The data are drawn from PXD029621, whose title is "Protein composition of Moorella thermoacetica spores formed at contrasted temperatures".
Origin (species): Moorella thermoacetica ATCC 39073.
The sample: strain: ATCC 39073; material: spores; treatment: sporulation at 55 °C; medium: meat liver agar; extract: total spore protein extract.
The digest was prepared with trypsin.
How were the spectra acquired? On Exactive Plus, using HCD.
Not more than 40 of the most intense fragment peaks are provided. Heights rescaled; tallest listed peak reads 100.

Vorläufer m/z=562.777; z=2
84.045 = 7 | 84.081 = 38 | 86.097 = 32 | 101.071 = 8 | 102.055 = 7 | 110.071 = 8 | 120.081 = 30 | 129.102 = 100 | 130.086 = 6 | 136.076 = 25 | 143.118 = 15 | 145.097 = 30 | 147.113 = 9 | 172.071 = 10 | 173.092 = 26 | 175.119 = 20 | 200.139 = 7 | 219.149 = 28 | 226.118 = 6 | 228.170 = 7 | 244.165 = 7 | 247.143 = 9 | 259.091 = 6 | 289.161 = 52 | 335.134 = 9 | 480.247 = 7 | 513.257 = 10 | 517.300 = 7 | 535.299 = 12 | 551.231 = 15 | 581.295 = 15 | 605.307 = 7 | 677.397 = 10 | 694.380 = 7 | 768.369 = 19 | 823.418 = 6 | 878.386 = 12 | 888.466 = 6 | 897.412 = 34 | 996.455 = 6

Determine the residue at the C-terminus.
K, lysine.

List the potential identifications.
TAEEITSM(+15.99)VK (secure)

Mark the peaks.
m/z 84.045: E-H2O immonium
m/z 84.081: K-NH3 immonium
m/z 86.097: L/I immonium
m/z 102.055: E immonium
m/z 129.102: y1-H2O
m/z 130.086: y1-NH3
m/z 145.097: a2
m/z 147.113: y1
m/z 173.092: b2
m/z 228.170: y2-H2O
m/z 480.247: y4
m/z 517.300: y5-CH4SO
m/z 581.295: y5
m/z 694.380: y6
m/z 823.418: y7
m/z 888.466: y8-CH4SO

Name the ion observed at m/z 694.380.
Ion y6 is the peak at m/z 694.380: the last 6 residues (ITSMVK), charge 1+.

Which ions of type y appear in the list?
y1, y4, y5, y6 and y7.

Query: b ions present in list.
b2.